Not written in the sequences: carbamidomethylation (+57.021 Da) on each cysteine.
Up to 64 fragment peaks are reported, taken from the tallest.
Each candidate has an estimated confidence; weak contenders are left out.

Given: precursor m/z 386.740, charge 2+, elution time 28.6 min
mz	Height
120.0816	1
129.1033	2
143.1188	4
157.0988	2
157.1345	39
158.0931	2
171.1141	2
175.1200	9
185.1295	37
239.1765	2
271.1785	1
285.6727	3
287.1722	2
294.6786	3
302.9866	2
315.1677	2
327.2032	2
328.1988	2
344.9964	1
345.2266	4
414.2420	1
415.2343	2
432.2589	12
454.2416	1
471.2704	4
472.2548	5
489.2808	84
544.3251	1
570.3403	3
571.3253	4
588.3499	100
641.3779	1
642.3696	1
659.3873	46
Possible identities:
  LAVGSGLR (0.99)
Modified residues: none; Calculated mass: 771.4603 Da; Share of listed intensity explained: 96%; From protein: Long-chain fatty acid transport protein 3 (SLC27A3, Q5K4L6); Location: 398-405
Fragment ions:
129.1033 int VG-28
143.1188 int AV-28
157.0988 int VG
157.1345 a2
158.0931 y1-17
171.1141 int AV
175.1200 y1
185.1295 b2
271.1785 y2-17
285.6727 y6-18^2+
294.6786 y6^2+
315.1677 int AVGS
328.1988 y3-17
345.2266 y3
415.2343 y4-17
432.2589 y4
471.2704 y5-18
472.2548 y5-17
489.2808 y5
570.3403 y6-18
571.3253 y6-17
588.3499 y6
641.3779 y7-18
659.3873 y7

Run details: Organism of origin: Homo sapiens. Proteins were digested with trypsin. For these spectra the fragmentation method was HCD.